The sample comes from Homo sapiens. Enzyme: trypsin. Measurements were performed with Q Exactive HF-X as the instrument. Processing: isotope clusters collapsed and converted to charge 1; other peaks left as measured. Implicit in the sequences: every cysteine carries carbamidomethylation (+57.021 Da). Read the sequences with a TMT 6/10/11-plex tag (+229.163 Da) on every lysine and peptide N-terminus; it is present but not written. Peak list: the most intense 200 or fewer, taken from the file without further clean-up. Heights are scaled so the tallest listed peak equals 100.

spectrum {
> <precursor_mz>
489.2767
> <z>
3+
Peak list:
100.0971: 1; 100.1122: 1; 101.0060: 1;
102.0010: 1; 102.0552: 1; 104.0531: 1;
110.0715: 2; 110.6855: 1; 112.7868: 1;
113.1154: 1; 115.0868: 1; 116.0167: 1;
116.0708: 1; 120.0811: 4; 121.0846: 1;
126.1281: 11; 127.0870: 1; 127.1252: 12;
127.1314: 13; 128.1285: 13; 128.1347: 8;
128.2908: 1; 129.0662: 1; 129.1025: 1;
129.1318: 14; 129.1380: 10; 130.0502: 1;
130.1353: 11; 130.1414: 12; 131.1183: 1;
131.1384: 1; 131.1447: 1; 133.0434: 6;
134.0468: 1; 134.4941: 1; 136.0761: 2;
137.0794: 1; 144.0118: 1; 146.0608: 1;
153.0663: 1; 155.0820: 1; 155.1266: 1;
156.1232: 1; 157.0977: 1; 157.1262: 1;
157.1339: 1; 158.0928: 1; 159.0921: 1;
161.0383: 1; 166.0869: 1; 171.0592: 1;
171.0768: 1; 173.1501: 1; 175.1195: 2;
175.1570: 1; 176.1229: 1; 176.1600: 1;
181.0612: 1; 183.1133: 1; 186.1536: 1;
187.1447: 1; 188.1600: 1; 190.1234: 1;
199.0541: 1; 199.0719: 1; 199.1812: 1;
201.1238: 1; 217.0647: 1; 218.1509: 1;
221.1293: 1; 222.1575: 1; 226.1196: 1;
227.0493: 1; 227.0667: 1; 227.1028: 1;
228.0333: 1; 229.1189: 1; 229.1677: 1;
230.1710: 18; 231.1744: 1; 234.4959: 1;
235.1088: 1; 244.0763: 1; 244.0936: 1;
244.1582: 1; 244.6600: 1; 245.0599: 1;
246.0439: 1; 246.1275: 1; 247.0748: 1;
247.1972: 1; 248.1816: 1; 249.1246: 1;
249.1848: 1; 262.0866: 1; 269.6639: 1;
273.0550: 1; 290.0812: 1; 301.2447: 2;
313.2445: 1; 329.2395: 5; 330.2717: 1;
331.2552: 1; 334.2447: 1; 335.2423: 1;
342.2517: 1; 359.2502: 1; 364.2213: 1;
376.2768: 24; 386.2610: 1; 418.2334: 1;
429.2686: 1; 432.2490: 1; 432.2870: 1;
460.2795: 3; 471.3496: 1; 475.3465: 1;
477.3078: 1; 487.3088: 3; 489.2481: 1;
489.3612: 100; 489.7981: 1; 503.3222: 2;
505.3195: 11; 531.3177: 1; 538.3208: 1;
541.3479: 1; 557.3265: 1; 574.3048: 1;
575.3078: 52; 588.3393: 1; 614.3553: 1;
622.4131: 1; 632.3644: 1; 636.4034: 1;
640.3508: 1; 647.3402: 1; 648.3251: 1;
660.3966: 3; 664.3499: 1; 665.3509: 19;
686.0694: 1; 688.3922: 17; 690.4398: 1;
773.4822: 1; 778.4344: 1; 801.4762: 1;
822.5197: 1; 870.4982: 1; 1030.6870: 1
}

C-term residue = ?
Lysine (K).

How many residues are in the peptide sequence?
The peptide has 8 residues.

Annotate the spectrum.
{"376.2768": "y1", "505.3195": "y2", "665.3509": "y3", "778.4344": "y4", "329.2395": "b1", "460.2795": "b2", "575.3078": "b3", "688.3922": "b4", "801.4762": "b5", "359.2502": "y1-NH3", "487.3088": "y2-H2O", "244.1582": "y2-H2O^2", "647.3402": "y3-H2O", "648.3251": "y3-NH3", "301.2447": "a1", "432.2870": "a2", "660.3966": "a4", "773.4822": "a5", "201.1238": "int(DL-CO)", "229.1189": "int(DL)", "247.0748": "int(MD)", "262.0866": "int(CE-CO)", "290.0812": "int(CE)", "102.0552": "imm. E", "104.0531": "imm. M", "133.0434": "imm. C(cam)", "230.1710": "whole tag", "126.1281": "tag reporter", "127.1252": "tag reporter", "127.1314": "tag reporter", "128.1285": "tag reporter", "128.1347": "tag reporter", "129.1318": "tag reporter", "129.1380": "tag reporter", "130.1353": "tag reporter", "130.1414": "tag reporter", "131.1384": "tag reporter", "131.1447": "tag reporter", "134.0468": "imm. C(cam) isotope", "231.1744": "whole tag isotope", "244.6600": "y2-H2O^2 isotope"}

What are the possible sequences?
VMDLICEK
Posterior probability: 0.99

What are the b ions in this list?
b1, b2, b3, b4 and b5.

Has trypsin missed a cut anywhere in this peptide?
No missed sites.

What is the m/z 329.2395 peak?
The identity of the m/z 329.2395 peak is b1: the first residue (V), charge 1+.